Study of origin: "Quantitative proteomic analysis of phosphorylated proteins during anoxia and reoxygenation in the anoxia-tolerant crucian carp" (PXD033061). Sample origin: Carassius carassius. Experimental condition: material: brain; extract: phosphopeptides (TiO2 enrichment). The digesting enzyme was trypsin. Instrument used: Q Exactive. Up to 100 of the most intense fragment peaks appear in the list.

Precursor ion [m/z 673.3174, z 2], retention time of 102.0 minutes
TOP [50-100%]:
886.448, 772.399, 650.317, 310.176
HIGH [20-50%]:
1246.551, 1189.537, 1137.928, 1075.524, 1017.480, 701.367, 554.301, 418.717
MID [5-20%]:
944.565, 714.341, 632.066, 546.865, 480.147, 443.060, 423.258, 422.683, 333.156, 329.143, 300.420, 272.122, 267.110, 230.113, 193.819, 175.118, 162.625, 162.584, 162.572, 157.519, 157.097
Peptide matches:
- VGDGMNAFMIYK | 99%
Mods: none; Formula: C60H92N14O17S2; Monoisotopic mass: 1344.6206 Da; Precursor error: -0.3 ppm; Protein: Sorting nexin-2 (LOC113069199, A0A6P6MNM9); Protein positions: 118-129; Observed mass: 1344.620 Da
Matched peaks: 157.10 b2+, 272.12 b3+, 310.18 y2+, 329.14 b4+, 333.16 int(NAF), 423.26 y3+, 554.30 y4+, 701.37 y5+, 772.40 y6+, 886.45 y7+, 1017.48 y8+, 1189.54 y10+, 1246.55 y11+